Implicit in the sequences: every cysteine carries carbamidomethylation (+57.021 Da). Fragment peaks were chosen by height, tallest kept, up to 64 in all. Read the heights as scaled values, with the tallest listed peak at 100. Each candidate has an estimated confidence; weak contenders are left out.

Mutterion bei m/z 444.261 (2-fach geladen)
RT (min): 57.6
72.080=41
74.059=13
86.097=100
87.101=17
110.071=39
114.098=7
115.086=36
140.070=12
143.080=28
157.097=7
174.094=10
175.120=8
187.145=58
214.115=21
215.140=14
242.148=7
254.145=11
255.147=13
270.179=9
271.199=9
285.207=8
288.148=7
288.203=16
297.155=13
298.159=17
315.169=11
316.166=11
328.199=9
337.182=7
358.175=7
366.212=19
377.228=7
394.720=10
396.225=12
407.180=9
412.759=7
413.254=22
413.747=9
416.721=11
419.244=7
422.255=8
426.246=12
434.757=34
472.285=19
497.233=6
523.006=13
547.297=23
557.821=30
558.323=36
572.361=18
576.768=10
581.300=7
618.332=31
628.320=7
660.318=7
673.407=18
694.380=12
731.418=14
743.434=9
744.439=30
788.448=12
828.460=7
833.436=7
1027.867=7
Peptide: VGLAQMLR
Certainty: firm
Mods: none
Calculated mass: 886.5059 Da
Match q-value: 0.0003
Observed mass: 886.507 Da
Ion assignments: 72.080 is imm(V), 86.097 is imm(L/I), 87.101 is imm(L/I) iso1, 157.097 is b2+, 175.120 is y1+, 242.148 is int GLA, 270.179 is b3+, 288.203 is y2+, 366.212 is y6++, 394.720 is y7++, 419.244 is y3+, 547.297 is y4+, 618.332 is y5+, 731.418 is y6+, 788.448 is y7+

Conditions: The sample material stems from Morus alba. The peptides result from digestion with trypsin. These are CID spectra acquired on 6550 iFunnel Q-TOF LC/MS.